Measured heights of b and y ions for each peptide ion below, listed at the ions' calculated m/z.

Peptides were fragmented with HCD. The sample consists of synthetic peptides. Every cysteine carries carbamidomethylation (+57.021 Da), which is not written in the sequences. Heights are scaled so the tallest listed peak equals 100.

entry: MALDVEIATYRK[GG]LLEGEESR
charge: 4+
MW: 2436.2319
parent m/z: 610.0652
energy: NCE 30
          mz    Rel. Int.          ion
     175.119            2          y1+
     203.085           39          b2+
     262.151            7          y2+
     316.169            5          b3+
     391.194            4          y3+
     431.196            7          b4+
     520.236            3          y4+
     530.264            4          b5+
     555.957            2       y13+++
     577.258           27          y5+
     593.651            3       y14+++
     659.307           10          b6+
     665.857            7        y10++
     669.688            6       y16+++
     706.300           28          y6+
     708.031            8       y17+++
     745.725            8       y18+++
     747.389           17        y11++
     769.404            5       y19+++
     772.391            3          b7+
     797.913           51        y12++
     819.384           16          y7+
     833.431          100        y13++
     889.973           53        y14++
     932.468            2          y8+
     954.495           53        y15++
    1004.029           15        y16++
    1061.542           25        y17++

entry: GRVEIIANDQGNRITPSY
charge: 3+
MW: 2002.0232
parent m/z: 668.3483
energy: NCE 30
          mz    Rel. Int.          ion
     182.081           22          y1+
     269.113           17          y2+
     334.708            2         b6++
     366.166           75          y3+
     370.227            1         b7++
     442.241            5          b4+
     467.214            9          y4+
     484.762            2         b9++
     555.325           12          b5+
     577.302            1        b11++
     712.374           22        b13++
     736.399            1          y6+
     739.446            9          b7+
     768.916           14        b14++
     819.440          100        b15++
     850.442            2          y7+
     853.489            5          b8+
     907.463           10          y8+
     911.482           19        b17++
     968.516           10          b9+
    1035.522            3          y9+
    1150.549            2         y10+

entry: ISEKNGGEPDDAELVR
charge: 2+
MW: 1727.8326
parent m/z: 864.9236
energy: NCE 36
          mz    Rel. Int.          ion
     175.119           19          y1+
     201.123            8          b2+
     274.187            5          y2+
     387.271           13          y3+
     458.261            2          b4+
     516.314            5          y4+
     572.304           10          b5+
     587.351           51          y5+
     700.344           10        y13++
     702.378           30          y6+
     808.382            4        y15++
     815.389            3          b8+
     817.405            5          y7+
     914.458          100          y8+
    1043.500            9          y9+
    1100.522           17         y10+
    1157.543           59         y11+
    1271.586           51         y12+
    1399.681            4         y13+